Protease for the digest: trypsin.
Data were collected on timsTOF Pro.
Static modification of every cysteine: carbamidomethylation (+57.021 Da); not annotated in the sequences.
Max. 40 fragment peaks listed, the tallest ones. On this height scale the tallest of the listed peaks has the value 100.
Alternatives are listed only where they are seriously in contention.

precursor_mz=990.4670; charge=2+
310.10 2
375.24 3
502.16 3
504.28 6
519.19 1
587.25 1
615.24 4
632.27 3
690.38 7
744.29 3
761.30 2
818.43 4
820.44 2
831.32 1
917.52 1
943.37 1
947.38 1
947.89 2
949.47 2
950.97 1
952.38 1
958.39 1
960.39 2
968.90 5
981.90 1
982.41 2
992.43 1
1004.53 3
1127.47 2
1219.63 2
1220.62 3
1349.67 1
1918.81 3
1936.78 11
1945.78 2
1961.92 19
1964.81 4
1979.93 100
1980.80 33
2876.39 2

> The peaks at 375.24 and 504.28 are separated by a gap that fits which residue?
The gap equals 129.04 and corresponds to glutamate (E), which has a residue mass of 129.04.

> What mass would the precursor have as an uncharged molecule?
1978.919 Da [(m/z − 1.00728) × 2].

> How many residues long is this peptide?
It has 17 residues.

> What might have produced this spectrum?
{"QM[Oxidation]DQLESQSVQSVETVR": "99%"}

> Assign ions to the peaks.
1979.93 [parent]; 690.38 [y_6]; 504.28 [y_4]; 818.43 [y_7]; 615.24 [b_5-NH3]; 744.29 [b_6-NH3]; 375.24 [y_3]; 1004.53 [y_9]; 632.27 [b_5]; 502.16 [b_4-NH3]; 761.30 [b_6]; 1219.63 [y_11]; 831.32 [b_7-NH3]; 958.39 [b_8-H2O]; 519.19 [b_4]; 917.52 [y_8]

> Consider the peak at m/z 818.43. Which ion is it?
Peak at m/z 818.43, assigned y_7: the last 7 residues (QSVETVR), charge 1+.

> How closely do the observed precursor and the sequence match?
Against the calculated m/z of 990.4706, the error is -3.6 ppm.

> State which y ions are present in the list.
y3, y4, y6, y7, y8, y9 and y11.

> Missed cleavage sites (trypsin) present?
Zero.